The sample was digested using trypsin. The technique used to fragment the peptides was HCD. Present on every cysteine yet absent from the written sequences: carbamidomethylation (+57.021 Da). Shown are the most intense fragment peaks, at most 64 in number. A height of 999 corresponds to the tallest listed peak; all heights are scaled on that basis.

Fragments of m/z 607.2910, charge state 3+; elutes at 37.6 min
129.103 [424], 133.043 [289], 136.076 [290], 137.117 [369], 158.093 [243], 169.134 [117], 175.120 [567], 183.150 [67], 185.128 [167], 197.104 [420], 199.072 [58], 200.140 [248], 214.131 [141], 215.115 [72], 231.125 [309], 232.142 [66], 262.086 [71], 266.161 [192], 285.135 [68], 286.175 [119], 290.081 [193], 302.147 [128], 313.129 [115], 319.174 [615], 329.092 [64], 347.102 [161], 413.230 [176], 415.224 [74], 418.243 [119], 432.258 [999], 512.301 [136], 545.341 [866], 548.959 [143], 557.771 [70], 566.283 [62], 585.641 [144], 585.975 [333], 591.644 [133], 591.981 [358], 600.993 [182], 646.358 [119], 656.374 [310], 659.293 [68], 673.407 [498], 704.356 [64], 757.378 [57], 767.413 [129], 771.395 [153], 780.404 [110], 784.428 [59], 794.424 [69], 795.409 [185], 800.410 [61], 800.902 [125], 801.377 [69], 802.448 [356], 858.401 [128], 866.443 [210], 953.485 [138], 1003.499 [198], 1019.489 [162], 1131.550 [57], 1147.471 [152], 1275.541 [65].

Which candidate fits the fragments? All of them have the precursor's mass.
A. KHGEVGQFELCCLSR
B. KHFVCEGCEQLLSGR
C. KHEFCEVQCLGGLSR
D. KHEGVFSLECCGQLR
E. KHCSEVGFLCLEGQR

Option: B; peptide: KHFVCEGCEQLLSGR.

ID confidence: 99%
Fragment matches: {"y(4)": 432.26, "y(5)": 545.34, "y(3)": 319.17, "y(1)": 175.12, "y(6)": 673.41, "y(7)": 802.45, "y(6)-NH3": 656.37, "immonium C(cam)": 133.04, "y(1)-NH3": 158.09, "int. CE": 290.08, "b(2)": 266.16, "b(3)": 413.23, "y(9)": 1019.49, "int. CEG": 347.10, "b(9)": 1147.47, "y(2)-H2O": 214.13, "b(4)": 512.30, "b(7)": 858.40, "y(3)-NH3": 302.15, "y(4)-NH3": 415.22, "y(2)-NH3": 215.12, "int. CE-CO": 262.09, "b(6)": 801.38, "int. HF": 285.14, "y(2)": 232.14, "b(10)": 1275.54, "int. CEG-H2O": 329.09, "y(7)-H2O": 784.43}